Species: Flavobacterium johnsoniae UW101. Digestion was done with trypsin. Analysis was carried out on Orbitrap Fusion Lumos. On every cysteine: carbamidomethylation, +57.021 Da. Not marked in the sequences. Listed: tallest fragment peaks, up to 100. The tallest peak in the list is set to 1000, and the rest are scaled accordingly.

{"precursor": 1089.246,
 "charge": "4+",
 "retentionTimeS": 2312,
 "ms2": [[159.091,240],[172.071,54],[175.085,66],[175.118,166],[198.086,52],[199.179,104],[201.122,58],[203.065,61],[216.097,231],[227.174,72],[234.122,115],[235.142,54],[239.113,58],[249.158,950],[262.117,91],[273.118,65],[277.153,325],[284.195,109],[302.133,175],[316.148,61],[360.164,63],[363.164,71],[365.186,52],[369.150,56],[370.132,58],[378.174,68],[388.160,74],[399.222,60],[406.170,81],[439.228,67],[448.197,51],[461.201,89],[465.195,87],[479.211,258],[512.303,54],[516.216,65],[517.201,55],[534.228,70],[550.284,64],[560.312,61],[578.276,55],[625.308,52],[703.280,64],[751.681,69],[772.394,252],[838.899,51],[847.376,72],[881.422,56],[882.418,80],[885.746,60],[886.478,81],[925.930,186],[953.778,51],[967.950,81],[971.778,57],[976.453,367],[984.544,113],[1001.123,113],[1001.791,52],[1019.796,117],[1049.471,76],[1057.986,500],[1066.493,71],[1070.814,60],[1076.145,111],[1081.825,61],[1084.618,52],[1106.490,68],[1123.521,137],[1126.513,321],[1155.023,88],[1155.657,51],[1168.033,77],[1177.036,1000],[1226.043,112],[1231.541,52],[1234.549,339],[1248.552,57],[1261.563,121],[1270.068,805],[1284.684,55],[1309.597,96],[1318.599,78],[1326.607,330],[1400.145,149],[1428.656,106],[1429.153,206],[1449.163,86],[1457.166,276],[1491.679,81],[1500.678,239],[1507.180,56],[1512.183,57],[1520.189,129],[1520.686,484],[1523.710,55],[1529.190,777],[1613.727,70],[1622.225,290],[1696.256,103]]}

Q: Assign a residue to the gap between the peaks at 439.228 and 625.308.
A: The gap comes to 186.080. The residue that fits is tryptophan (W), residue mass 186.079.

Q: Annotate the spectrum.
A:
| m/z | ion |
|---|---|
| 175.118 | y1 +R |
| 439.228 | y3 +YT |
| 625.308 | y4 +W |
| 881.422 | y6 +QQ |
| 1066.493 | y8 +GQ |
| 1123.521 | y9 +G |
| 1309.597 | y10 +W |
| 1520.686 | y12 +PN |
| 838.899 | y13^2+ +R |
| 882.418 | y14^2+ +S |
| 925.930 | y15^2+ +S |
| 976.453 | y16^2+ +T |
| 1057.986 | y17^2+ +Y |
| 1126.513 | y18^2+ +H |
| 1177.036 | y19^2+ +T |
| 1234.549 | y20^2+ +D |
| 1270.068 | y21^2+ +A |
| 1326.607 | y22^2+ +I |
| 1400.145 | y23^2+ +F |
| 1428.656 | y24^2+ +G |
| 1457.166 | y25^2+ +G |
| 971.778 | y25^3+ |
| 1500.678 | y26^2+ +S |
| 1529.190 | y27^2+ +G |
| 1019.796 | y27^3+ |
| 1622.225 | y28^2+ +W |
| 1081.825 | y28^3+ |
| 277.153 | b2 +YI |
| 479.211 | b4 +SD |
| 578.276 | b5 +V |
| 1049.471 | y8-17 |
| 1106.490 | y9-17 |
| 967.950 | y16-17^2+ |
| 1168.033 | y19-18^2+ |
| 1226.043 | y20-17^2+ |
| 1261.563 | y21-17^2+ |
| 1491.679 | y26-18^2+ |
| 1520.189 | y27-18^2+ |
| 1613.727 | y28-17^2+ |
| 461.201 | b4-18 |
| 249.158 | a2 |
| 550.284 | a5 |
| 172.071 | internal GN |
| 198.086 | internal NT-18 |
| 201.122 | internal IS |
| 203.065 | internal SD |
| 216.097 | internal NT |
| 234.122 | internal NF-28 |
| 239.113 | internal TH |
| 262.117 | internal NF |
| 273.118 | internal GNT |
| 302.133 | internal SDV |
| 316.148 | internal ISD |
| 363.164 | internal TNF |
| 388.160 | internal WGSG |
| 448.197 | internal NFW |
| 517.201 | internal DTHY |
| 159.091 | imm. W |
| 1429.153 | y24^2+ 13C |

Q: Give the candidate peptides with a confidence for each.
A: YISDVGNTNFWGSGGFIADTHYTSSRPNWGGQQQWYTR (very high)

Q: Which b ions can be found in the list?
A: b2, b4 and b5.

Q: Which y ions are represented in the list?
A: y1, y3, y4, y6, y8, y9, y10, y12, y13, y14, y15, y16, y17, y18, y19, y20, y21, y22, y23, y24, y25, y26, y27 and y28.

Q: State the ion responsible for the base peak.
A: Ion: y19^2+. m/z: 1177.036. Corresponds to the last 19 residues (THYTSSRPNWGGQQQWYTR), charge 2+.